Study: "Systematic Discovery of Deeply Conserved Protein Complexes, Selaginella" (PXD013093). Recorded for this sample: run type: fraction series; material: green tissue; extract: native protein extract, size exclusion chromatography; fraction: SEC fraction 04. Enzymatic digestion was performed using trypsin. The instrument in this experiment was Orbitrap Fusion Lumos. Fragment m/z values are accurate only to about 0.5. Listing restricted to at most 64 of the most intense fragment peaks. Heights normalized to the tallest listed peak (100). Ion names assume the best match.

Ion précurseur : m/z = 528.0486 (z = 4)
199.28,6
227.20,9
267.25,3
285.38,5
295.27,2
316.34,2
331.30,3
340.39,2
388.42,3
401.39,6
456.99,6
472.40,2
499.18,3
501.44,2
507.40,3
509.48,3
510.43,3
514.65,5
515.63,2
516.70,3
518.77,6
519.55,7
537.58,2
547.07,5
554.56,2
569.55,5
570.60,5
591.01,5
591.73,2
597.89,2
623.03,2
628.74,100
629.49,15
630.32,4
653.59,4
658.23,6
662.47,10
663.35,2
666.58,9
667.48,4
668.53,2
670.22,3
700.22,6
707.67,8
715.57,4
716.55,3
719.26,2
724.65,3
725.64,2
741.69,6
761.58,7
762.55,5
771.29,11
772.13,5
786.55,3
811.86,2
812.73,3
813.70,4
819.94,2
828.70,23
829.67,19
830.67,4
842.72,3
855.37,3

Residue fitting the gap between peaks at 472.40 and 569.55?
The peaks are 97.15 apart, matching proline (P) with residue mass 97.05.

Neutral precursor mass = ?
2108.165 Da; that is (m/z − 1.00728) times 4.

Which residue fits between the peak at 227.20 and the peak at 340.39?
The distance between the peaks is 113.19, which fits the residue mass of leucine or isoleucine (L/I), 113.08.

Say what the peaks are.
199.28 = a2; 227.20 = b2; 340.39 = b3; 401.39 = y3; 472.40 = y4; 569.55 = y5; 628.74 = y16^3; 771.29 = b13^2

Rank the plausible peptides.
IIIFTTNHKEDLDPALLR [0.99]

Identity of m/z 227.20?
What appears at m/z 227.20 is b2, namely the first 2 residues (II), charge 1+.

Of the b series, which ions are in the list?
b2, b3 and b13.

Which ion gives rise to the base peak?
Peak at m/z 628.74, assigned y16^3: the last 16 residues (IFTTNHKEDLDPALLR), charge 3+.

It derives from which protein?
ATPase AAA-type core domain-containing protein (SELMODRAFT_59883, D8SA36), residues 5 to 22.